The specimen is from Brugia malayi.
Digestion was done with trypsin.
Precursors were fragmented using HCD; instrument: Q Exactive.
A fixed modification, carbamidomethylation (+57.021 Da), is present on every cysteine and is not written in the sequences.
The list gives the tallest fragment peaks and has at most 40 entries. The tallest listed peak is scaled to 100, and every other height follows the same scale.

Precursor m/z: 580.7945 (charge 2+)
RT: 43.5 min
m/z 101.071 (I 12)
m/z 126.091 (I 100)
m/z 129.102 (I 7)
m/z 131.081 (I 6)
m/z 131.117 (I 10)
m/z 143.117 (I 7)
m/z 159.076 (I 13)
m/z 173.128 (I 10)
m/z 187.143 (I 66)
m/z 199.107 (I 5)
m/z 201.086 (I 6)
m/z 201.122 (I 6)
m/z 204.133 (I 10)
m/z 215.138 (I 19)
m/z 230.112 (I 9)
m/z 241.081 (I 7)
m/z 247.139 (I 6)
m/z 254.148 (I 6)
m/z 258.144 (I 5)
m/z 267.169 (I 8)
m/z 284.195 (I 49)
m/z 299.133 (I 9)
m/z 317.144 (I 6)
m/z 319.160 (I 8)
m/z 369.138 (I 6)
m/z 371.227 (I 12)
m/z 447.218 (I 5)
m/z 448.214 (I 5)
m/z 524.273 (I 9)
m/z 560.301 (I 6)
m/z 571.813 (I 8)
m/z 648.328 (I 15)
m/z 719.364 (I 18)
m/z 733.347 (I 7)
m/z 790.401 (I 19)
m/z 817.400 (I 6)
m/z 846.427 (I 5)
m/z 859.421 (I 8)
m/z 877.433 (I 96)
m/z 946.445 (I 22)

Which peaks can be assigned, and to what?
204.133 = y2 | 319.160 = y3 | 447.218 = y4 | 560.301 = y5 | 817.400 = y7 | 946.445 = y8 | 215.138 = b2 | 129.102 = y1-18 | 187.143 = a2 | 101.071 = imm. Q

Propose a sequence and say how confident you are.
TLEEQLQDGK
Match confidence: 0.99

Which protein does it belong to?
Bm5221 (Bm5221, A0A4E9FRR1), residues 49 to 58.

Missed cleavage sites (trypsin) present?
Missed cleavages: none.

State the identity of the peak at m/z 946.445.
The ion y8 accounts for m/z 946.445: the last 8 residues (EEQLQDGK), charge 1+.

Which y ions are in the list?
y2, y3, y4, y5, y7 and y8.